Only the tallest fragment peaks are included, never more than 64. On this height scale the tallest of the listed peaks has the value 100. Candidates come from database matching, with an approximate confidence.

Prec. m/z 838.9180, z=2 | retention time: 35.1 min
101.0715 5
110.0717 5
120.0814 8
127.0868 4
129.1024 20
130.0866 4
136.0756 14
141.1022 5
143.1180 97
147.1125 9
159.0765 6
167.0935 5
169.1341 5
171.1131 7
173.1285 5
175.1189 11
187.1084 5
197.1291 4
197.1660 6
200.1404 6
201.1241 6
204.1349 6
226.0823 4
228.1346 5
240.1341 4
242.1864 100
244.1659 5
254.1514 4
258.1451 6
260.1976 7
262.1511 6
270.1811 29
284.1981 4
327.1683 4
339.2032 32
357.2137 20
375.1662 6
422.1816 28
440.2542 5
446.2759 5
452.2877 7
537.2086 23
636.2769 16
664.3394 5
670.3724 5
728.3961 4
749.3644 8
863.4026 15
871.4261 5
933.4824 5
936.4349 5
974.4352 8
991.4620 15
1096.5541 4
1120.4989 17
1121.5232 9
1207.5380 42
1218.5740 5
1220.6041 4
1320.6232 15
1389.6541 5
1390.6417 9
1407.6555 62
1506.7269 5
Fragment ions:
175.1189: y1+
262.1511: y2+
422.1816: y3+
537.2086: y4+
636.2769: y5+
749.3644: y6+
863.4026: y7+
991.4620: y8+
1120.4989: y9+
1207.5380: y10+
1320.6232: y11+
1407.6555: y12+
1506.7269: y13+
171.1131: b1+
270.1811: b2+
357.2137: b3+
974.4352: y8-NH3+
1389.6541: y12-H2O+
339.2032: b3-H2O+
452.2877: b4-H2O+
143.1180: a1+
242.1864: a2+
173.1285: SL-CO internal
187.1084: VS internal
200.1404: NL-CO internal
201.1241: SL internal
228.1346: NL internal
101.0715: imm. Q
Likeliest peptide: [+57.0215]-LVSLSEQNLVDC[+57.0215]SR
Conf.: medium
Neutral mass: 1675.821 Da

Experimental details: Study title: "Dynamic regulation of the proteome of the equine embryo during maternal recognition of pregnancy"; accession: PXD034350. organism=Equus caballus. Experimental condition: material: embryo (conceptus). The protein sample was treated with trypsin for digestion. Mass spectrometer: Q Exactive HF. Fragmentation method: HCD.